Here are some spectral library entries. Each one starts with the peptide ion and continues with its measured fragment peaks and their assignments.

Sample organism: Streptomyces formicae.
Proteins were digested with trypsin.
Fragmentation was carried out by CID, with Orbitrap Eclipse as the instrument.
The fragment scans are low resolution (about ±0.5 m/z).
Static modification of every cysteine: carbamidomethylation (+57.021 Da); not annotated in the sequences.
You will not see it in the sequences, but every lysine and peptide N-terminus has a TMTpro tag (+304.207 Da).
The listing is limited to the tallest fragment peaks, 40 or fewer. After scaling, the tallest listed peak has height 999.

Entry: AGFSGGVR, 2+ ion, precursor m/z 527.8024
(175.09 91) <y1>
(230.07 50)
(257.12 29) <y2-NH3>
(314.19 32) <y3-NH3>
(348.22 29) <a1>
(353.66 77)
(362.60 28)
(371.18 42) <y4-NH3>
(376.23 161) <b1>
(391.20 90)
(433.22 29) <b2>
(475.26 45) <y5>
(506.73 94)
(509.77 27)
(512.79 47)
(518.79 403) <precursor-H2O^2>
(580.34 111) <b3>
(622.33 30) <y6>
(667.34 107) <b4>
(679.39 242) <y7>
(724.31 93) <b5>
(750.33 64)
(781.44 330) <b6>
(822.46 54)
(825.43 145)
(852.54 55) <a7>
(880.48 365) <b7>
(881.42 35) <b7 M+1>
(893.49 653)
(894.48 595)
(895.48 259)
(896.46 462)
(897.46 256)
(898.48 999)
(899.46 971)
(900.39 307)
(922.47 50)
(924.36 42)
(926.47 59)
(927.38 65)
Reliability: almost certain, 99%

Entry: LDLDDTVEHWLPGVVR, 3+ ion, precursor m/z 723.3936
(482.24 276) <y8^2>
(482.71 197)
(527.33 999) <y5>
(528.26 303) <y5 M+1>
(533.25 202) <b2>
(640.42 792) <y6>
(641.51 268) <y6 M+1>
(646.86 420) <y11^2>
(647.43 265)
(658.41 154)
(663.36 258)
(671.81 561) <b9^2>
(672.43 644)
(688.76 189)
(704.33 206)
(704.74 222) <y12^2>
(705.41 211)
(750.83 150)
(761.44 269) <b4>
(762.48 189)
(764.82 323) <b10^2>
(765.41 387)
(821.38 313) <b11^2>
(821.94 664)
(826.50 835) <y7>
(827.53 465) <y7 M+1>
(876.51 423) <b5>
(877.45 259) <b5 M+1>
(963.56 288) <y8>
(964.58 208) <y8 M+1>
(977.54 215) <b6>
(997.49 144)
(997.97 261) <b15^2>
(1005.98 180)
(1007.50 157)
(1008.02 229)
(1076.62 161) <b7>
(1092.57 187) <y9>
(1205.65 474) <b8>
(1206.60 408) <b8 M+1>
Reliability: almost certain, 99%

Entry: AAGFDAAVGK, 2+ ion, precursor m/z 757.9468
(376.26 170) <b1>
(451.29 374) <y1>
(508.30 306) <y2>
(580.40 253)
(603.69 200)
(611.25 333)
(636.26 193)
(637.30 748)
(648.83 183)
(657.98 163)
(658.35 201)
(662.45 196)
(691.52 377)
(704.71 180)
(705.19 350)
(722.70 322)
(723.29 226)
(729.82 309)
(731.39 156)
(740.39 353)
(741.46 196)
(742.26 192)
(748.88 999) <precursor-H2O^2>
(749.53 303)
(766.41 257) <b5>
(816.69 152)
(853.50 148)
(859.73 237)
(860.23 236)
(908.49 175) <b7>
(1007.57 317) <b8>
(1139.61 237) <y9>
(1285.70 157)
(1354.78 407)
(1355.69 175)
(1356.69 181)
(1357.75 350)
(1358.72 235)
(1359.76 352)
(1360.66 174)
Reliability: highly likely, 95%

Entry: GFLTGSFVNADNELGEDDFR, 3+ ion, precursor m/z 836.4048
(322.17 176) <y2>
(451.37 232)
(498.76 252)
(499.39 203)
(544.22 174)
(552.28 454) <y4>
(557.28 195)
(579.47 176)
(622.40 283) <b3>
(649.89 550) <b10^2>
(650.51 588)
(681.38 199) <y5>
(723.47 187) <b4>
(738.33 999) <y6>
(739.32 527) <y6 M+1>
(812.57 187)
(816.11 377)
(820.38 293)
(820.85 223) <y14^2>
(824.92 252)
(851.43 451) <y7>
(852.49 237) <y7 M+1>
(867.49 290) <b6>
(875.20 202)
(877.52 189)
(885.42 186)
(885.94 402) <b14^2>
(889.56 635)
(907.33 475)
(978.97 205) <b16^2>
(1014.59 350) <b7>
(1015.58 222) <b7 M+1>
(1080.52 299)
(1113.66 555) <b8>
(1114.68 432) <b8 M+1>
(1123.63 277)
(1209.52 265) <y10>
(1210.51 209) <y10 M+1>
(1394.61 188) <y12>
(1395.57 248)
Reliability: almost certain, 99%